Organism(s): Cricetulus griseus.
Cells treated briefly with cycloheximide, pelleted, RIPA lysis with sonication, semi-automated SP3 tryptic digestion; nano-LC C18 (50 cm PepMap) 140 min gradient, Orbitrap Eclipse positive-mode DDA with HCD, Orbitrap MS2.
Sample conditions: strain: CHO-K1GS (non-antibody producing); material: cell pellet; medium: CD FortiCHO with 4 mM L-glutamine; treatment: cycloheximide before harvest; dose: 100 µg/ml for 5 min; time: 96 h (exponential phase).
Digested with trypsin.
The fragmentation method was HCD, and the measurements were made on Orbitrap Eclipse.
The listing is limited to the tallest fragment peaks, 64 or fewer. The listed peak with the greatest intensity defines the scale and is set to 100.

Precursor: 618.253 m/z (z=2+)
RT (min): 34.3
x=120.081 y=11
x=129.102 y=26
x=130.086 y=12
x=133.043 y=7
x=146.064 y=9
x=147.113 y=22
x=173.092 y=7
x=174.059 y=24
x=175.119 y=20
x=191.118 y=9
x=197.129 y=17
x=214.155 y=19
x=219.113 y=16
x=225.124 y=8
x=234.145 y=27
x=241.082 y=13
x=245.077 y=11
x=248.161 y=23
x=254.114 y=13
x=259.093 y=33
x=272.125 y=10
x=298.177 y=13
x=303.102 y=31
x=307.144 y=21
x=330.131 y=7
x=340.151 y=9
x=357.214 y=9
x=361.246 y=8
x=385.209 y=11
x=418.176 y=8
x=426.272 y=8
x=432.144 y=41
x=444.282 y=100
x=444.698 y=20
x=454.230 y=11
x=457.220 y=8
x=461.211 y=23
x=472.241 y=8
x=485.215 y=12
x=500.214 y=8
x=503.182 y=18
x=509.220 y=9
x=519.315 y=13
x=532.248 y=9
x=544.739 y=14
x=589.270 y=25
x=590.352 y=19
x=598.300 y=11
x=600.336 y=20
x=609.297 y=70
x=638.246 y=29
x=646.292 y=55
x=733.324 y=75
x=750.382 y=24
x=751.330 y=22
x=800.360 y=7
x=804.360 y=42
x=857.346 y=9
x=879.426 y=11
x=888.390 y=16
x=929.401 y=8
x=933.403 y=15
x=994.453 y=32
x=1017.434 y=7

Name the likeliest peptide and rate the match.
(ac)-MEEASGGAGNDR (high)

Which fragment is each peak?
{"146.06": "a(1)", "174.06": "b(1)", "175.12": "y(1)", "303.10": "b(2)", "330.13": "int EEA", "432.14": "b(3)", "461.21": "y(4)", "503.18": "b(4)", "532.25": "y(5)", "589.27": "y(6)", "646.29": "y(7)", "733.32": "y(8)", "804.36": "y(9)", "933.40": "y(10)"}

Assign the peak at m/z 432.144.
The signal at m/z 432.144 is annotated b(3): the first 3 residues (MEE), charge 1+.

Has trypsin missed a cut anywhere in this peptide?
No.

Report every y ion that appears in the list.
y1, y4, y5, y6, y7, y8, y9 and y10.

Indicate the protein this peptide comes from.
Vesicle-associated membrane protein 8 (Vamp8, G3HPZ0), residues 1 to 12.